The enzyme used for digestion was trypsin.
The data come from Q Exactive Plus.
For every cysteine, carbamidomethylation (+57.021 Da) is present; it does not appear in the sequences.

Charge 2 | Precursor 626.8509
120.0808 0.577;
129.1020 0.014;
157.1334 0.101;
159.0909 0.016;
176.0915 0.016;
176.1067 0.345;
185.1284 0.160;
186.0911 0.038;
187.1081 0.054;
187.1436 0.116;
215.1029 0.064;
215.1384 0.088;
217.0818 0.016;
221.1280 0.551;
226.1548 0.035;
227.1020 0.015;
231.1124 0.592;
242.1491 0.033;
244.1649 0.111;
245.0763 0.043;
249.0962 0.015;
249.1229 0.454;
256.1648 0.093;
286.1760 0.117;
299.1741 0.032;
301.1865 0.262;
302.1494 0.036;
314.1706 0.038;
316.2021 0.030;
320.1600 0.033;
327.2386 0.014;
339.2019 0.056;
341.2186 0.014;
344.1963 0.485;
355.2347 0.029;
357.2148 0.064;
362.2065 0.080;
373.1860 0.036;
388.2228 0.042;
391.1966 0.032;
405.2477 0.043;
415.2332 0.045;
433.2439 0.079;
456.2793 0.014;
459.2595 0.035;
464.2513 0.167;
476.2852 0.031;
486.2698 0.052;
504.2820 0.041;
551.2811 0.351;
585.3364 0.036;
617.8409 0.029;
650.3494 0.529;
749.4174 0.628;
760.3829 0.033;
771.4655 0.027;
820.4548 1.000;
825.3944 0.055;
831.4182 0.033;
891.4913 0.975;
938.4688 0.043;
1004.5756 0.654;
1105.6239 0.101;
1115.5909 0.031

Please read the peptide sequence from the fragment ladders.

The neutral mass calculated from the precursor m/z 626.8509 and charge 2+ is 1251.687 Da.

Start at 19.018 (water plus a proton) and follow the y series from the C-terminus:
y2 244.1649: +225.1471 = tentatively K + P, order unknown
y3 301.1865: +57.0216 = G
y4 464.2513: +163.0648 = Y
y5 551.2811: +87.0298 = S
y6 650.3494: +99.0683 = V
y7 749.4174: +99.0680 = V
y8 820.4548: +71.0374 = A
y9 891.4913: +71.0365 = A
y10 1004.5756: +113.0843 = L/I
y11 1105.6239: +101.0483 = T
MH+ exceeds the last y ion by 147.07, corresponding to F

From a start of one proton (1.007), the b ions read from the N-terminal end:
b2 249.1229: +248.1156 = tentatively F + T, order unknown
b3 362.2065: +113.0836 = L/I
b4 433.2439: +71.0374 = A
b5 504.2820: +71.0381 = A

These singly charged ions give only part of the sequence: FTLAAVVSYG{225.1471}. L is written for L/I.

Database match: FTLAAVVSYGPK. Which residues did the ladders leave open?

- PK: calculated 225.148, observed 225.1471
Calculated mass 1251.686 Da; observed 1251.687 Da.

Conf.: almost certain, 99%
Explained peaks: {"120.0808": "F immonium", "129.1020": "y1-H2O+", "157.1334": "int(LA-CO)", "185.1284": "int(LA)", "187.1081": "int(VS)", "187.1436": "int(TL-CO)", "215.1384": "int(TL)", "221.1280": "a2+", "226.1548": "y2-H2O+", "231.1124": "b2-H2O+", "242.1491": "int(AAV)", "244.1649": "y2+", "249.1229": "b2+", "256.1648": "int(LAA)", "286.1760": "int(TLA)", "301.1865": "y3+", "341.2186": "int(AAVV)", "344.1963": "b3-H2O+", "355.2347": "int(LAAV)", "357.2148": "int(TLAA)", "362.2065": "b3+", "405.2477": "a4+", "415.2332": "b4-H2O+", "433.2439": "b4+", "464.2513": "y4+", "476.2852": "a5+", "486.2698": "b5-H2O+", "504.2820": "b5+", "551.2811": "y5+", "585.3364": "b6-H2O+", "617.8409": "precursor-H2O++", "650.3494": "y6+", "749.4174": "y7+", "820.4548": "y8+", "891.4913": "y9+", "1004.5756": "y10+", "1105.6239": "y11+"}